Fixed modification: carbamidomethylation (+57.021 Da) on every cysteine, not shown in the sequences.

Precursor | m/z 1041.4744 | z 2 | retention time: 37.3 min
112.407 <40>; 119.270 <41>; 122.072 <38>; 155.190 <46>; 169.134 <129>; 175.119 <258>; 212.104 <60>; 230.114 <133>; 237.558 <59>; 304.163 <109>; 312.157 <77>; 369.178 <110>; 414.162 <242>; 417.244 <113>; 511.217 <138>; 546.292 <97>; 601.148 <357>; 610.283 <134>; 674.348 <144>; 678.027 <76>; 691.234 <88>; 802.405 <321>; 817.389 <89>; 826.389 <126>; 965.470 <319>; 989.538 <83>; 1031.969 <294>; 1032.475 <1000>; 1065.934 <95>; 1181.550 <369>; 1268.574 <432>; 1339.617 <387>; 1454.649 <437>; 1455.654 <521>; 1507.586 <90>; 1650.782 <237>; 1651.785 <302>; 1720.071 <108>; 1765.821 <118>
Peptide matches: {"QTSGGPVDASSEYQQELER as its M+1 isotope": "fairly high"}
Mods: none | Theoretical neutral mass: 2079.9345 Da | Protein match: ATP synthase peripheral stalk subunit F6, mitochondrial (ATP5PF, P18859) | Protein positions: 55-73 | Order not shown by the fragments: Q1-T2, S3-G5, P6-V7, S11-E12
Identified fragments: 1032.475 = precursor-NH3++ | 1455.654 = y(12) isotope | 1454.649 = y(12) | 1268.574 = y(10) | 1339.617 = y(11) | 1181.550 = y(9) | 802.405 = y(6) | 965.470 = y(7) | 1651.785 = y(14) isotope | 1031.969 = precursor-H2O++ | 175.119 = y(1) | 414.162 = b(5)-NH3 | 1650.782 = y(14) | 674.348 = y(5) | 511.217 = b(6)-NH3 | 610.283 = b(7)-NH3 | 230.114 = b(2) | 417.244 = y(3) | 369.178 = internal GPVD | 304.163 = y(2) | 546.292 = y(4) | 312.157 = internal PVD | 212.104 = b(2)-H2O

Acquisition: The material is from Homo sapiens. The sample was digested using trypsin. Precursor fragmentation: HCD.